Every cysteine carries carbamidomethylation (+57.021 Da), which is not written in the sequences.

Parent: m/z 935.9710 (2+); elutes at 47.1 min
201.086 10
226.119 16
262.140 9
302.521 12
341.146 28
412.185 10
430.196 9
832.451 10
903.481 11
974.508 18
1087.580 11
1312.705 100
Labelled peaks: y(12) at 1312.705, b(4)-H2O at 341.146, y(9) at 974.508, int. PQ at 226.119, y(8) at 903.481, y(10) at 1087.580, b(5)-H2O at 412.185, y(7) at 832.451, b(2) at 201.086, b(5) at 430.196, y(2) at 262.140
Top hit: EATGAEPQIAAQTEIVDK 90%
Chemical formula: C79H131N21O31
Calculated monoisotopic mass: 1869.9320 Da
Error: -2.4 ppm
Share of listed intensity explained: 95%
Cleavages seen: 8 of 17

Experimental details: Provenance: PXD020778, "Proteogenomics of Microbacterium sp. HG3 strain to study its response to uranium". The sample analysed here came from Microbacterium sp. The sample: strain: HG3. The protease used was trypsin. Acquisition was done on Q Exactive HF.